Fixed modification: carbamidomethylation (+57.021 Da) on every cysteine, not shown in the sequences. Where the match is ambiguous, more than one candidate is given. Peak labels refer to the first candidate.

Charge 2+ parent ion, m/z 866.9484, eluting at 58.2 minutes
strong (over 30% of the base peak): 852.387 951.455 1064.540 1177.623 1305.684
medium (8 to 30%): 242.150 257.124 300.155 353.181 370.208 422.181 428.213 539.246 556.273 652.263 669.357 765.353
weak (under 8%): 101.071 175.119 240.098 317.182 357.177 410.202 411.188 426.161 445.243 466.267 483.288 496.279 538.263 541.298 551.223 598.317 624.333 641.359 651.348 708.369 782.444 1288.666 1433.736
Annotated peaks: 175.119 (y_1); 422.181 (y_3); 551.223 (y_4); 765.353 (y_6); 852.387 (y_7); 951.455 (y_8); 1064.540 (y_9); 1177.623 (y_10); 1305.684 (y_11); 1433.736 (y_12); 300.155 (b_3); 428.213 (b_4); 556.273 (b_5); 669.357 (b_6); 782.444 (b_7); 1288.666 (y_11-NH3); 708.369 (y_12-H2O²⁺); 410.202 (b_4-H2O); 411.188 (b_4-NH3); 538.263 (b_5-H2O); 539.246 (b_5-NH3); 651.348 (b_6-H2O); 641.359 (a_6); 242.150 (int. LQ); 257.124 (int. QQ); 357.177 (int. DLQ); 370.208 (int. LQQ); 483.288 (int. LQQI); 101.071 (imm Q)
Best hit: ADLQQIIVSLTESCR
Conf.: very strong, 99%
Mods: only the fixed ones; Chemical formula: C72H125N21O26S; Monoisotopic mass: 1731.8825 Da; Intensity explained: 89%

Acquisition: Experimental condition: run type: standard. MS/MS fragmentation: HCD. The peptides are synthetic standards.